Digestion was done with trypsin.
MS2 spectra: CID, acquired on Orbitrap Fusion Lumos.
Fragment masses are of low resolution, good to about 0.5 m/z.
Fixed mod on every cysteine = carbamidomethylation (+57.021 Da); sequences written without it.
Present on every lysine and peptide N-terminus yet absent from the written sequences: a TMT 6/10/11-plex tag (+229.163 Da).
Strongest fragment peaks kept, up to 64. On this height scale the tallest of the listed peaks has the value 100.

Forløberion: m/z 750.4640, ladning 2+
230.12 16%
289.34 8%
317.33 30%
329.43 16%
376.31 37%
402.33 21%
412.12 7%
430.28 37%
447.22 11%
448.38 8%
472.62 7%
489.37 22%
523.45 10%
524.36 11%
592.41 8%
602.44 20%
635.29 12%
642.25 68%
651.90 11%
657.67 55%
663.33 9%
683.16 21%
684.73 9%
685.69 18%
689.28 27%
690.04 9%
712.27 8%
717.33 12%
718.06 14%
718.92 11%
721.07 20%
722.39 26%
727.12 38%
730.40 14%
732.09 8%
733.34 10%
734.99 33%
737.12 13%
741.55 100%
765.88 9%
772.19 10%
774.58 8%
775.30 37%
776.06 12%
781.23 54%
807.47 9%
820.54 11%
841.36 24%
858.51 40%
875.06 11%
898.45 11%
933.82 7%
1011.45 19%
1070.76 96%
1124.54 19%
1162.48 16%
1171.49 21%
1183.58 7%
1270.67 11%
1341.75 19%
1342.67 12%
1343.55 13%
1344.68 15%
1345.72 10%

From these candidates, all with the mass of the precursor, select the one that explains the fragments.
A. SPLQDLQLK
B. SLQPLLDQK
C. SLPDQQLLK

Option C: SLPDQQLLK. Matched ions (b and y): 8 for A, 8 for B and 14 for C.

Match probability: 99%
Fragment assignments:
  289.34 a1
  317.33 b1
  376.31 y1
  402.33 a2
  412.12 b2-H2O
  430.28 b2
  489.37 y2
  592.41 y8++
  602.44 y3
  642.25 b4
  730.40 y4
  741.55 p-H2O++
  858.51 y5
  898.45 b6
  1011.45 b7
  1070.76 y7
  1124.54 b8
  1183.58 y8